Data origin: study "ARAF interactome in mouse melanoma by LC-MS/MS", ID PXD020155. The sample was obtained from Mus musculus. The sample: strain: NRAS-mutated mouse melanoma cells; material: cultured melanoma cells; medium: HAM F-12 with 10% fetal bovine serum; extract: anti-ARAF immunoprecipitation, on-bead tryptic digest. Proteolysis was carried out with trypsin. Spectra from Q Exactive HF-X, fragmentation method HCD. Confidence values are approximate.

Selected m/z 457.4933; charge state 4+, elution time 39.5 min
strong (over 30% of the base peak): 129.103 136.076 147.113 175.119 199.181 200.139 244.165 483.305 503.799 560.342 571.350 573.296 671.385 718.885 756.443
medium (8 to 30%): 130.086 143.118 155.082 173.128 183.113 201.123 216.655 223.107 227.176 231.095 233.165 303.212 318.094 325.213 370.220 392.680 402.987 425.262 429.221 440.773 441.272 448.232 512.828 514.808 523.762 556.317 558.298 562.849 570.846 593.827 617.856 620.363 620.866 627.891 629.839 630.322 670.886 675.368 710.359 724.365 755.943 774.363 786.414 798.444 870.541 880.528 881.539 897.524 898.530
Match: NLYSDDIPHALREKR 99%
Modifications: none; Molecular formula: C79H127N25O25; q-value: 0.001; Source protein: Eukaryotic translation initiation factor 3 subunit E (Eif3e, P60229); Protein positions: 60-74; Organism: Mus musculus; Precursor neutral mass: 1825.944 Da; Residues whose order the peaks leave open: N1-Y3, P8-E13
Fragment assignments:
136.076	imm(Y)
175.119	y1
200.139	a2
303.212	y2
318.094	int SDD
503.799	y8²⁺
560.342	y9²⁺
617.856	y10²⁺
675.368	y11²⁺
718.885	y12²⁺